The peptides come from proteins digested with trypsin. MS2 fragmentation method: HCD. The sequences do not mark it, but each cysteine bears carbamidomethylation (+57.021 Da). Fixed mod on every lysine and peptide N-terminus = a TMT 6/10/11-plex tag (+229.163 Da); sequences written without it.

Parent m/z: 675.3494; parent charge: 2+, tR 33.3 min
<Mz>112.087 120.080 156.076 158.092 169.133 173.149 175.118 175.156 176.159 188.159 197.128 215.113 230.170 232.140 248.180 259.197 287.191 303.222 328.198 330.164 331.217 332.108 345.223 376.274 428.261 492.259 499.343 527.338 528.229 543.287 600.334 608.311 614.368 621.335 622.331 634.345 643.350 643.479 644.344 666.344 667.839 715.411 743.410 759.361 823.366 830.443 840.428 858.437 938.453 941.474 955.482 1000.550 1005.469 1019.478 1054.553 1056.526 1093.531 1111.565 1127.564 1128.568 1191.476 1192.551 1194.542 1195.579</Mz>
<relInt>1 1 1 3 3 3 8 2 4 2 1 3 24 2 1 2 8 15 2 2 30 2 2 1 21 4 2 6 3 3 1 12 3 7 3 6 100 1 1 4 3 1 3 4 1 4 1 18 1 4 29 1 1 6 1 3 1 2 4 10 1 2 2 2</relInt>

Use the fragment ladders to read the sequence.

Converting the precursor at m/z 675.3494 (2+) to neutral mass gives 1348.684 Da.

y series from the C-terminal end, starting value H2O + H+ (19.018):
y1 175.118: +156.100 = R
y2 232.140: +57.022 = G
y3 345.223: +113.083 = L/I
y4 492.259: +147.036 = M(+15.99)
y? 823.366: +331.107 = an unassigned stretch
y? 1019.478: +196.112 = a gap that may be P + V (this step gives no order)
MH+ - last y ion: 330.21 = T with the terminal +229.16

Starting from a proton (1.007), the b series reads from the N-terminus:
b1 331.217: +330.210 = T with the terminal +229.16
b3 527.338: +196.121 = a gap that may be P + V (this step gives no order)
b4 614.368: +87.030 = S
b5 743.410: +129.042 = E
b6 858.437: +115.027 = D
b7 1005.469: +147.032 = M(+15.99)
End of the b ladder to MH+ - H2O: 326.21 = an unassigned stretch

So far the sequence reads T(196.121 Da)SEDM(+15.99)LGR, with masses in place of the unread parts. Mass does not tell L from I, so L stands for either.

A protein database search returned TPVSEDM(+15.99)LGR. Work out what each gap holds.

Gap 196.121 -> PV (196.121)
The peptide's calculated mass is 1348.686 Da.

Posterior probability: 0.99
Matched peaks: 175.118 is y1 +R | 232.140 is y2 +G | 345.223 is y3 +L | 492.259 is y4 +M(+15.99) | 823.366 is y7 +SED | 1019.478 is y9 +PV | 331.217 is b1 +T | 527.338 is b3 +PV | 614.368 is b4 +S | 743.410 is b5 +E | 858.437 is b6 +D | 1005.469 is b7 +M(+15.99) | 158.092 is y1-NH3 | 215.113 is y2-NH3 | 328.198 is y3-NH3 | 428.261 is y4-CH4SO | 543.287 is y5-CH4SO | 759.361 is y7-CH4SO | 955.482 is y9-CH4SO | 840.428 is b6-H2O | 941.474 is b7-CH4SO | 1054.553 is b8-CH4SO | 303.222 is a1 | 499.343 is a3 | 830.443 is a6 | 643.350 is parent-CH4SO++ | 666.344 is parent-H2O++ | 332.108 is int. SED | 528.229 is int. PVSED | 112.087 is immonium R-NH3 | 230.170 is tag ion